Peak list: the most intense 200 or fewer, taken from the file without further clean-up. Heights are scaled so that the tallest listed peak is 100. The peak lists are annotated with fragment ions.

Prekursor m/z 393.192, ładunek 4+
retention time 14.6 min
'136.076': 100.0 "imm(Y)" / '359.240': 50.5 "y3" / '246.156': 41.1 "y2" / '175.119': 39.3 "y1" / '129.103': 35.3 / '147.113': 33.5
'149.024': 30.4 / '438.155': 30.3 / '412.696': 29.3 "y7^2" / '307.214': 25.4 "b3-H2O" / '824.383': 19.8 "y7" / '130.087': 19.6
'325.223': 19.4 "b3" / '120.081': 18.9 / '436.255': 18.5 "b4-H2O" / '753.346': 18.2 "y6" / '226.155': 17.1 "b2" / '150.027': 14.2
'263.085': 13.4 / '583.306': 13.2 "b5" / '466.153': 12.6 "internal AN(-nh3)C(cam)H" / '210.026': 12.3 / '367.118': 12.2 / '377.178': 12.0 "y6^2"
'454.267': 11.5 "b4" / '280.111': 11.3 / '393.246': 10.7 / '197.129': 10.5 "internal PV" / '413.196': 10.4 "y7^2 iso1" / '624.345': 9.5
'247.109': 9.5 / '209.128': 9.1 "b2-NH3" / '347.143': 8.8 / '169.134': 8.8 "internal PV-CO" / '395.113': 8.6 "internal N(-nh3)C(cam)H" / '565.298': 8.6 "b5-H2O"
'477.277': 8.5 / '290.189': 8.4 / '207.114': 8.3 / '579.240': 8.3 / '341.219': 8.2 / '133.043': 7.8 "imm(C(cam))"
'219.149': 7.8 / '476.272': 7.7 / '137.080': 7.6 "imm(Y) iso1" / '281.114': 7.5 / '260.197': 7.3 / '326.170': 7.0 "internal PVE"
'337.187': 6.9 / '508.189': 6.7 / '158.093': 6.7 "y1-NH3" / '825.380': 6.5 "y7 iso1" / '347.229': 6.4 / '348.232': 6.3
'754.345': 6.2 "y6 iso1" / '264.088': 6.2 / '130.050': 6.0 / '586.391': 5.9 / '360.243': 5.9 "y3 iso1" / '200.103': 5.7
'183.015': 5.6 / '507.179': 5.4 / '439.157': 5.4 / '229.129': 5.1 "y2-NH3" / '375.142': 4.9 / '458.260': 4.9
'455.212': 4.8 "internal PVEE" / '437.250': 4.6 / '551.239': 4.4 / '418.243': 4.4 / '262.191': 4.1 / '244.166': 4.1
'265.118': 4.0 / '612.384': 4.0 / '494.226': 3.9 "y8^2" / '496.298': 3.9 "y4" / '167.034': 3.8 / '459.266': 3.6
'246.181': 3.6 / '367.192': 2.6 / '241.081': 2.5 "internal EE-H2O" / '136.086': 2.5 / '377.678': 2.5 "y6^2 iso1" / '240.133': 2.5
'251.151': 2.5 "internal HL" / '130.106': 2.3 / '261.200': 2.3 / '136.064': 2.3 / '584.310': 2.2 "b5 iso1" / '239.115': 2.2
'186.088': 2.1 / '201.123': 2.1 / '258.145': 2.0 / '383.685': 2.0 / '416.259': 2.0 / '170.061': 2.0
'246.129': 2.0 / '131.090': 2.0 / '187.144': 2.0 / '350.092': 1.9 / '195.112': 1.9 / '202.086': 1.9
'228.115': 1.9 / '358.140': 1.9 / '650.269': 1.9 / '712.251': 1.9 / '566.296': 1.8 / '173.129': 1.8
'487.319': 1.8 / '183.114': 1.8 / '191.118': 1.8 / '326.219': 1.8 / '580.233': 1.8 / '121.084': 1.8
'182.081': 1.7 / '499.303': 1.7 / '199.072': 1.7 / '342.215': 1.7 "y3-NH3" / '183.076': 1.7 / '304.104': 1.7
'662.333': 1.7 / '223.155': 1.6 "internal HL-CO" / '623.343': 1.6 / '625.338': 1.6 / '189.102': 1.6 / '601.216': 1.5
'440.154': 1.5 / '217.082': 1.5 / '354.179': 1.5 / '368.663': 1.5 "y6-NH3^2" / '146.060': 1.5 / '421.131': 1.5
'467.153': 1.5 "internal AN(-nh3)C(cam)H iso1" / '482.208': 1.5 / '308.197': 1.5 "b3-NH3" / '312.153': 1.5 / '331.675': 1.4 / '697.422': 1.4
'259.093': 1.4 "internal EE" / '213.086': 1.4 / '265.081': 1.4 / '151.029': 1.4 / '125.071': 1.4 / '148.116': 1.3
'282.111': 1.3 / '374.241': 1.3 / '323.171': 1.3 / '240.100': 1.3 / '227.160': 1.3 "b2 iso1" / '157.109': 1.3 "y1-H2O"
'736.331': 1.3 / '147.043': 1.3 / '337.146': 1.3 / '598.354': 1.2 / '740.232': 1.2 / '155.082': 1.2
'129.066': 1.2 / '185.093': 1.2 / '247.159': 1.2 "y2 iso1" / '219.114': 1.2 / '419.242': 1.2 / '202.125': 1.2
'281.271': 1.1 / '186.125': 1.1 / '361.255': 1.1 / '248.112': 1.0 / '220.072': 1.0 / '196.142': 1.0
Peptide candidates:
1. KPVEEYAN(-nh3)C(cam)HLAR, probability 0.75
2. something else, probability 0.25

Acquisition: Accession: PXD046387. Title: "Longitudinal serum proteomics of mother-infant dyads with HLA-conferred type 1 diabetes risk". Species of origin: Homo sapiens. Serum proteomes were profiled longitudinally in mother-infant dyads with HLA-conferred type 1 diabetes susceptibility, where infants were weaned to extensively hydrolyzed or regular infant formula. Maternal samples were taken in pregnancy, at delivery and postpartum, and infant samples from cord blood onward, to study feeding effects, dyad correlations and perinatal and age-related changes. Sample conditions: material: serum; clinical group: HLA-conferred type 1 diabetes risk. The peptides come from proteins digested with trypsin. Measured on Q Exactive HF (HCD).